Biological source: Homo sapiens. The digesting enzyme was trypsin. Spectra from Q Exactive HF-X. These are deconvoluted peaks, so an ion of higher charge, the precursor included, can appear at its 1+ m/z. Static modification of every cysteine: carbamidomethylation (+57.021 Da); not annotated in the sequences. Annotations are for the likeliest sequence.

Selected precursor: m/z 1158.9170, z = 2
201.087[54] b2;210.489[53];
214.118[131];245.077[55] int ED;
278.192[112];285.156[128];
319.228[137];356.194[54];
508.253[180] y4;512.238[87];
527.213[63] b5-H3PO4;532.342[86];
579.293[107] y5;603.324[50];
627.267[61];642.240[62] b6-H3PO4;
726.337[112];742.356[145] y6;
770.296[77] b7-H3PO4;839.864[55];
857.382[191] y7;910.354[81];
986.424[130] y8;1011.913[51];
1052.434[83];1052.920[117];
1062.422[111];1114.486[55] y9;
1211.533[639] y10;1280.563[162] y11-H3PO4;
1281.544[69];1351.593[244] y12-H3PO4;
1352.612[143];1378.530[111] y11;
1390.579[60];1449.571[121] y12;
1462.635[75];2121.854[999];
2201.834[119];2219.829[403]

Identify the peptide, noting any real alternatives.
AEENT(ph)DQAS(ph)PQEDYAGFER, firm

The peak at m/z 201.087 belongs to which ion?
mz=201.087; ion=b2; description=the first 2 residues (AE), charge 1+

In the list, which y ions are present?
y4, y5, y6, y7, y8, y9, y10, y11 and y12.

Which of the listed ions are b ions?
b2.

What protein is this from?
Midasin (MDN1, Q9NU22), residues 4530 to 4548.